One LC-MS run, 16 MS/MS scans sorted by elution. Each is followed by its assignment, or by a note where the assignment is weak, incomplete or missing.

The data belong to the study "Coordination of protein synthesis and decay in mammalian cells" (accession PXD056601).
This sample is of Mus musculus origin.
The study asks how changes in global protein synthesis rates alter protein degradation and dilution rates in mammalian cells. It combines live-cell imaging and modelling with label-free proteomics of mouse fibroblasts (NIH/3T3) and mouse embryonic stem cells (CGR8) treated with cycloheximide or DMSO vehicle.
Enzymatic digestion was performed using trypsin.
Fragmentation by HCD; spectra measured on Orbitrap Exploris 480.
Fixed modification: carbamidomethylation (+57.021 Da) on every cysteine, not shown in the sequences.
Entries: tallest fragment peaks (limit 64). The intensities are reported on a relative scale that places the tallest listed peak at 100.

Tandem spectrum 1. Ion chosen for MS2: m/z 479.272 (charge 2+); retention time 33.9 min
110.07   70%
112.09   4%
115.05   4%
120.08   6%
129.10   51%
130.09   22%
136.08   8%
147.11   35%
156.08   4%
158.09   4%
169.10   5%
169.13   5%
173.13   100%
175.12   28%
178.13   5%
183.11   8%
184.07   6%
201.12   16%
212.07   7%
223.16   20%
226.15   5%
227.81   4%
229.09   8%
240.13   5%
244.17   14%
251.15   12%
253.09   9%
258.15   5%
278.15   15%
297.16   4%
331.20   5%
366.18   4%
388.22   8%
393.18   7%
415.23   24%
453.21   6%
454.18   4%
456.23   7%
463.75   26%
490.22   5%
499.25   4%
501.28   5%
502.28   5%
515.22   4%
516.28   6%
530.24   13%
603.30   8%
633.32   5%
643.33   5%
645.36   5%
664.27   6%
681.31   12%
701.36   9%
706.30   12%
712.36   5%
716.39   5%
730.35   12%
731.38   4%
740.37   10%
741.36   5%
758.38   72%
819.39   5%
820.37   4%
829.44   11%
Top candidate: unidentified
Seems to contain ions of: SLGGQQGSPK (2+), giving y1 147.11, b2 201.12, y2 244.17, b3 258.15, y3 331.20, y4 388.22, y5 516.28, y7 701.36, y8 758.38

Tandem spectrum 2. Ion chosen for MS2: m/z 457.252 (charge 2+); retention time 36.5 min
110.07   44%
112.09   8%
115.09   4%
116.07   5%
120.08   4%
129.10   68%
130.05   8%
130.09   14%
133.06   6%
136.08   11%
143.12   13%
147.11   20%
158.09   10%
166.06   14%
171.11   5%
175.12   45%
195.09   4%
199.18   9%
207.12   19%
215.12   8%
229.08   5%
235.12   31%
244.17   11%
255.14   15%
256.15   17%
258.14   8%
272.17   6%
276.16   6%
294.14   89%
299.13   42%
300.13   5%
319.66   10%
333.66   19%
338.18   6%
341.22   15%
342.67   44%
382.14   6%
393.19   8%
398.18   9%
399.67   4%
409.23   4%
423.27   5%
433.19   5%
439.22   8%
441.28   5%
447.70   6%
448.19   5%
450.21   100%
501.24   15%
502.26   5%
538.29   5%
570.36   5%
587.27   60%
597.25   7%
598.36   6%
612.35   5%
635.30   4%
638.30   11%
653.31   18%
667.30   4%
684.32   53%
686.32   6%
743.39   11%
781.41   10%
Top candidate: none found

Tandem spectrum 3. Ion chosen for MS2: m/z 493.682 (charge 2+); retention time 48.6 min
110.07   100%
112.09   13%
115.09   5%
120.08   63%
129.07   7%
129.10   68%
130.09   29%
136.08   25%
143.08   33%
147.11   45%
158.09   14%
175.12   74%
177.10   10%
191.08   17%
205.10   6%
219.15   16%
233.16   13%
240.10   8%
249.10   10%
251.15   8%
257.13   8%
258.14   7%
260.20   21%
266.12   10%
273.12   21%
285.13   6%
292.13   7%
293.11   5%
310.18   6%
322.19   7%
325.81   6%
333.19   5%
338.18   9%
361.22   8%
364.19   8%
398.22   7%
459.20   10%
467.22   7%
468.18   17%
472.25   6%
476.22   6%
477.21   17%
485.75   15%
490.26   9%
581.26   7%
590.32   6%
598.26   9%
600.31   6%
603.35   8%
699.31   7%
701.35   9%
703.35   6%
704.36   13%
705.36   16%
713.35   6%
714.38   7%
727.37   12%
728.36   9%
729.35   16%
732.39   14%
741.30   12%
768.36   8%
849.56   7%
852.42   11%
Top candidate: unidentified

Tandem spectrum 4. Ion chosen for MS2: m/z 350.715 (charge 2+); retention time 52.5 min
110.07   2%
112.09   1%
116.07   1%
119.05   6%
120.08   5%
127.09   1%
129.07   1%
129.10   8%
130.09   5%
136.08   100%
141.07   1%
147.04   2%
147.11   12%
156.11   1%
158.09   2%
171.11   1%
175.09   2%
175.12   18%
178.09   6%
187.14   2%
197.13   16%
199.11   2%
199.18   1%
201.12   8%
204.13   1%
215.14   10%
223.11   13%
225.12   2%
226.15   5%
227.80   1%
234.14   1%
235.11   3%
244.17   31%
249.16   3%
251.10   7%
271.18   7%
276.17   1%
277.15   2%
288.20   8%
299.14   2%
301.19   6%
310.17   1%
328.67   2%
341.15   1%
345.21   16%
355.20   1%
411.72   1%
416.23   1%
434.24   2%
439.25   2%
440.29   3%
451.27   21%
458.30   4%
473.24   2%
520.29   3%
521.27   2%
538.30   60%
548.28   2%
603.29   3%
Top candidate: unidentified

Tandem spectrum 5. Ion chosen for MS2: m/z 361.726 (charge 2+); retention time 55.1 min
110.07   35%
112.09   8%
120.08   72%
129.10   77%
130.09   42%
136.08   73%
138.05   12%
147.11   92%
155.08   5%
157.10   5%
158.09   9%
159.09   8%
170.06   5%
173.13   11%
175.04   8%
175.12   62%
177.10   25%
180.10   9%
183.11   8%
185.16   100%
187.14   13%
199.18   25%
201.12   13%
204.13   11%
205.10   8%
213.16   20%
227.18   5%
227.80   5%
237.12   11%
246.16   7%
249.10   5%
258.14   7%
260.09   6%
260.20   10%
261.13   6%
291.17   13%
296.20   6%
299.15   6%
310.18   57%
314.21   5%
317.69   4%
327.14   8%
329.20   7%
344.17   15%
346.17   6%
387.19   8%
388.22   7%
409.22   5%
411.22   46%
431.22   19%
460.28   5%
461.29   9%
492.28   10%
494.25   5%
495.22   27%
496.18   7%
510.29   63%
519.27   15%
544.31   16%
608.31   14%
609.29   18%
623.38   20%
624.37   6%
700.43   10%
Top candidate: unassigned

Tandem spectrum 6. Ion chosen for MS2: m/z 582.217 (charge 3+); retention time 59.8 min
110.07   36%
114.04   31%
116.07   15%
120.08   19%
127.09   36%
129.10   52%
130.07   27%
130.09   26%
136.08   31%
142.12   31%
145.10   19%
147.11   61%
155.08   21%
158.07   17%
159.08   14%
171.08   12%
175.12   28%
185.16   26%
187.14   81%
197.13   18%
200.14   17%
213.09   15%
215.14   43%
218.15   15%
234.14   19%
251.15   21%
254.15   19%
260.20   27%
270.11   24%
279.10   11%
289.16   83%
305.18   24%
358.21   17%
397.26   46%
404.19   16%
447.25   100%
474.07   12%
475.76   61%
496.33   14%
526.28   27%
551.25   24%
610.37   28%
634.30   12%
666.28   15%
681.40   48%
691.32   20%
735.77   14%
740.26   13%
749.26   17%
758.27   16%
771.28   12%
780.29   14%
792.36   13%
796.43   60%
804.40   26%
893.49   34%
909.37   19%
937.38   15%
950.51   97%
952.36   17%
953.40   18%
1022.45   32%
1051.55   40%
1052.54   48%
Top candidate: not identified
Seems to contain ions of: ITGPDANVHLK (2+), giving y1 147.11, b2 215.14, y2 260.20, y3 397.26, y4 496.33, y5 610.37, y6 681.40, y7 796.43, y8 893.49, y9 950.51, y10 1051.55

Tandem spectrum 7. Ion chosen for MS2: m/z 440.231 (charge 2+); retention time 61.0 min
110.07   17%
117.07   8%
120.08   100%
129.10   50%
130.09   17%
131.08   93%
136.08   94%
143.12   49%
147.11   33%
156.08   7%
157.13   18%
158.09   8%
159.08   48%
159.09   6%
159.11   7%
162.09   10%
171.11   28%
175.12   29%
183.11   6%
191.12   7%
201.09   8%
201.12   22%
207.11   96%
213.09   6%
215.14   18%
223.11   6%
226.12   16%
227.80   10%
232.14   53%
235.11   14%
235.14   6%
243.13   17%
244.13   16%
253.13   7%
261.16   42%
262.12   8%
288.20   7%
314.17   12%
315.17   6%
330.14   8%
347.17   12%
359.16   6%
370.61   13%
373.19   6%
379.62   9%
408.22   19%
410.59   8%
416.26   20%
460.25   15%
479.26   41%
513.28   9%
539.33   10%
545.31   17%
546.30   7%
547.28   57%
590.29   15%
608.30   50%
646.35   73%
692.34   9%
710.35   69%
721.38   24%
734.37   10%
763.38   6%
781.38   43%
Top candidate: SAIEAFNK, high, 95%
From protein: Signal recognition particle subunit SRP68 (Srp68, Q8BMA6)
Organism: Mus musculus
Order taken from the database: S1-A2
Fragment ions:
F immonium	120.08
y1-H2O	129.10
y1-NH3	130.09
a2	131.08
y1	147.11
b2	159.08
y2-NH3	244.13
y2	261.16
internal AIE	314.17
y3	408.22
y4	479.26
y5-H2O	590.29
y5	608.30
y6	721.38

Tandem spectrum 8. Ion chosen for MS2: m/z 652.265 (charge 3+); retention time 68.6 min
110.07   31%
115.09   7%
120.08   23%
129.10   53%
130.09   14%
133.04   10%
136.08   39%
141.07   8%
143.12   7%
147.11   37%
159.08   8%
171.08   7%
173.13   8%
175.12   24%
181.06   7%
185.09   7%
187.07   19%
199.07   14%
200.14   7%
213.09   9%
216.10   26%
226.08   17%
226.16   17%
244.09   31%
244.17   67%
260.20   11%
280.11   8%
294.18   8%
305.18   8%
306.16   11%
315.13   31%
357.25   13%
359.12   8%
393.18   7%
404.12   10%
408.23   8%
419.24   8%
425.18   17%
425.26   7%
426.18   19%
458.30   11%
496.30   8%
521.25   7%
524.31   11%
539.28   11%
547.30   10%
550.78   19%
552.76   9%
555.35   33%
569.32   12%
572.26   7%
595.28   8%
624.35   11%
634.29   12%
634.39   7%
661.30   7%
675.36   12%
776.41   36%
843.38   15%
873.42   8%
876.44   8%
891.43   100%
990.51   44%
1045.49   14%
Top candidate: not identified
Seems to contain ions of: ADQVDTQQLMR (2+), giving y1 175.12, b2 187.07, y2 306.16, b3 315.13, y3 419.24, y4 547.30, y5 675.36, y6 776.41, y7 891.43, y8 990.51

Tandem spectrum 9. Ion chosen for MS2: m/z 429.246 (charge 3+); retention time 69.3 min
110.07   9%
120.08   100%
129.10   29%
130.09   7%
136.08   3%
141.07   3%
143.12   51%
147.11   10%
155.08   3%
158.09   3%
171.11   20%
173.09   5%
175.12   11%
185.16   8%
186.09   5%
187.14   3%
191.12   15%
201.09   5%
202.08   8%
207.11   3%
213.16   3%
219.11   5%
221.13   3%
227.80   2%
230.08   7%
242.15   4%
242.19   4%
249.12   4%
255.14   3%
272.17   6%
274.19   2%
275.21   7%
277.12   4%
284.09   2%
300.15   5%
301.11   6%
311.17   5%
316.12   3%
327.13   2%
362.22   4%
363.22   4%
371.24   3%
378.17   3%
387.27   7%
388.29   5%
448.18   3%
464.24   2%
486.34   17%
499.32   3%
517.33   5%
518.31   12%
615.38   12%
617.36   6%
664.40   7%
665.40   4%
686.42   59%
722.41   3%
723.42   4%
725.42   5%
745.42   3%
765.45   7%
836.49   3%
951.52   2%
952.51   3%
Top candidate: no reliable match

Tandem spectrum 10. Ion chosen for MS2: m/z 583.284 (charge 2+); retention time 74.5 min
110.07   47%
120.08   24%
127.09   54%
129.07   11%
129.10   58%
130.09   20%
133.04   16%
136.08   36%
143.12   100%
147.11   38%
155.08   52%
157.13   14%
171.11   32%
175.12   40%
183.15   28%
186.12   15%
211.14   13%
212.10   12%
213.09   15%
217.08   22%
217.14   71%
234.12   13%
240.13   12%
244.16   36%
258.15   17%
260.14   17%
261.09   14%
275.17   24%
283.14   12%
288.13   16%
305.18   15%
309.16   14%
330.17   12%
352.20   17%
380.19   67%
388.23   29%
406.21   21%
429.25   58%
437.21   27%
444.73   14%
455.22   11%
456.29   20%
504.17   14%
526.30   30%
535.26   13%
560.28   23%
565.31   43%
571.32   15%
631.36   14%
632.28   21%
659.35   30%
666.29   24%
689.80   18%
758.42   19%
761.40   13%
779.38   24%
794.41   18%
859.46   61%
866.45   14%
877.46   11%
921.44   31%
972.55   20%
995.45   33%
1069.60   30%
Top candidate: unidentified

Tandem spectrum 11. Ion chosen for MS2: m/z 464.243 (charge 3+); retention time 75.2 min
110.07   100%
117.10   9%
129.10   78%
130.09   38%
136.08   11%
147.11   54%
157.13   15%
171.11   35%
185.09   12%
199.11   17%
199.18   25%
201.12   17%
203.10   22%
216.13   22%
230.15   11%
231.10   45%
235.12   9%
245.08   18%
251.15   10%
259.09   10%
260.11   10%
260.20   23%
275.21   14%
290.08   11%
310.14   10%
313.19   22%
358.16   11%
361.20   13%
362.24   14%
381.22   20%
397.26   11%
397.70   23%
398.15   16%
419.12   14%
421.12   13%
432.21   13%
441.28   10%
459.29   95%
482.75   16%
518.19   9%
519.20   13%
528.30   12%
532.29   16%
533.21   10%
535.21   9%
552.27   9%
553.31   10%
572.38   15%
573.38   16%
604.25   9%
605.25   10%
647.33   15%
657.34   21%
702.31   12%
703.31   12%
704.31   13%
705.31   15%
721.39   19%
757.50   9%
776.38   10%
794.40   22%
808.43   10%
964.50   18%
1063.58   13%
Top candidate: unassigned
Seems to contain ions of: VCEEIAIIPSKK (3+), giving y1 147.11, b2 260.11, y2 275.21, y3 362.24, y4 459.29, b4 518.19, y5 572.38, b6 702.31

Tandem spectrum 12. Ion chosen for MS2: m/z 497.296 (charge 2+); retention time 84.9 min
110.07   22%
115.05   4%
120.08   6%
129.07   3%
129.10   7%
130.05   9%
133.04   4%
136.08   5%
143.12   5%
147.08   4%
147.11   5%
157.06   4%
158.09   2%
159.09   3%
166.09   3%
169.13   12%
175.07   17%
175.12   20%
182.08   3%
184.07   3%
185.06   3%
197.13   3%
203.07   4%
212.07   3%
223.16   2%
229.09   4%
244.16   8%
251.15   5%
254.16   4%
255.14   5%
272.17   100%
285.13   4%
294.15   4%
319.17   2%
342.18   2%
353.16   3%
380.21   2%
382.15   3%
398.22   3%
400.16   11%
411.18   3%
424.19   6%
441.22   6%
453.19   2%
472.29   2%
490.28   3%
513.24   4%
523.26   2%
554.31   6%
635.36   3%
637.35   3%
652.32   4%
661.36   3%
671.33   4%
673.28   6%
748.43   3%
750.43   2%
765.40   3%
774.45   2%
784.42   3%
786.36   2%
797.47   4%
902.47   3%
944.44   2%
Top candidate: no reliable match
Seems to contain ions of: HSQAVEELADQLEQTKR (4+), giving y1 175.12, b3 353.16, b4 424.19, b5 523.26, y5 661.36, y6 774.45

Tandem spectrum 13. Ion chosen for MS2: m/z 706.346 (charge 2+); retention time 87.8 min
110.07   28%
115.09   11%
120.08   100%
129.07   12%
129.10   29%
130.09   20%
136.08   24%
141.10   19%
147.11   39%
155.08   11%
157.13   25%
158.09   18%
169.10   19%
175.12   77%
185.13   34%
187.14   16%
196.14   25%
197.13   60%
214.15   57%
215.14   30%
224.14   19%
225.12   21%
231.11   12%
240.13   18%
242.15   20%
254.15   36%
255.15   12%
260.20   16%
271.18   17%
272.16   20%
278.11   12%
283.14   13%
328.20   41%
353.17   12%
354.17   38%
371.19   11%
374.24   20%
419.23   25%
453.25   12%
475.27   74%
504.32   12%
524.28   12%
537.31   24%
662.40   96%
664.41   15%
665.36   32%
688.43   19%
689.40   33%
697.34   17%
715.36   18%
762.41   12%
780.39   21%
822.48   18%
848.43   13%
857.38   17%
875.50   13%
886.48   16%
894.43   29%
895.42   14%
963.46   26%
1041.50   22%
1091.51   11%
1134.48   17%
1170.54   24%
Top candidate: none found

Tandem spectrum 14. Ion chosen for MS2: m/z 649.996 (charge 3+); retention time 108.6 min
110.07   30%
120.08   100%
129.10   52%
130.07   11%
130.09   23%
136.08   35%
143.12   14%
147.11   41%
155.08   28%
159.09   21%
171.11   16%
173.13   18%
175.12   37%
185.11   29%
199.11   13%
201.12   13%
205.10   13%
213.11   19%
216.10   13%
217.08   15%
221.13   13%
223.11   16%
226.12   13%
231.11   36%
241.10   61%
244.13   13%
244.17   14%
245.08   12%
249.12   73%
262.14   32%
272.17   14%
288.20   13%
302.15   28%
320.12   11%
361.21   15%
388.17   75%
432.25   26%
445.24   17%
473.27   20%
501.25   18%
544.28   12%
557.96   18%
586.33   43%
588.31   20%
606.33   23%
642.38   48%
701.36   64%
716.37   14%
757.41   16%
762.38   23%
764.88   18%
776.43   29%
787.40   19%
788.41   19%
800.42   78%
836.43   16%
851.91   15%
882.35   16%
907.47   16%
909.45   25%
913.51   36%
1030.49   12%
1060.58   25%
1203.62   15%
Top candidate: no confident match

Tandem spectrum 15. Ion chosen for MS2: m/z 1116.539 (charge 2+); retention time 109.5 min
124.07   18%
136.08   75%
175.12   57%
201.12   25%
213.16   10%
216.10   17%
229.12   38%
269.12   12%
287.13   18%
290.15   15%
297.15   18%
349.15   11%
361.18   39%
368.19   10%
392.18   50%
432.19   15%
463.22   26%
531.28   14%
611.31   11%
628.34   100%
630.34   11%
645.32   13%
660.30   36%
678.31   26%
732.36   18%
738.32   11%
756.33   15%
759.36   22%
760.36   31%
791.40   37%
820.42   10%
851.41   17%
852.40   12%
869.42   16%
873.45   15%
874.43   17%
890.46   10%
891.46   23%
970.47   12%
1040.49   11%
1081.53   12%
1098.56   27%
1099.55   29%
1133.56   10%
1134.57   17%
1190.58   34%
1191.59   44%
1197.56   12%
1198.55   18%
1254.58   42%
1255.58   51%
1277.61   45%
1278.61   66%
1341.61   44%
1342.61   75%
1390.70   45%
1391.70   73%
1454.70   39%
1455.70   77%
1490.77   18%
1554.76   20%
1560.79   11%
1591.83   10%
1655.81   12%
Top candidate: unidentified
Seems to contain ions of: DLYANTVLSGGTTM[Oxidation]YPGIADR (2+), giving y1 175.12, b2 229.12, y2 290.15, y3 361.18, b3 392.18, b4 463.22, y5 531.28, y6 628.34, b6 678.31, y7 791.40, y11 1197.56, y12 1254.58, y13 1341.61, y14 1454.70

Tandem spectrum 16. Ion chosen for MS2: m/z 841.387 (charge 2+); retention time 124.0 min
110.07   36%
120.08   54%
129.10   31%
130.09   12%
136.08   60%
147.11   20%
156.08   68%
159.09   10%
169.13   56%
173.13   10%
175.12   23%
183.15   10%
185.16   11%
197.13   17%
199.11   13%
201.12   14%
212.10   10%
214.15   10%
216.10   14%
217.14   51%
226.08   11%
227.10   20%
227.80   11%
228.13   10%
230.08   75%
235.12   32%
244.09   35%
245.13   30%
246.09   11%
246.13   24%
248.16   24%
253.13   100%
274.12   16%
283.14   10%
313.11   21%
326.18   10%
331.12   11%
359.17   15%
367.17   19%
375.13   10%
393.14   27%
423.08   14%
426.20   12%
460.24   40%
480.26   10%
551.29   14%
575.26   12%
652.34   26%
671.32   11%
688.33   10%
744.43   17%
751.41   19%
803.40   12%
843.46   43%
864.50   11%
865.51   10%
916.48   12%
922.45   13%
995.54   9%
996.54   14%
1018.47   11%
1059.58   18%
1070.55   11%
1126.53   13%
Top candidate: none found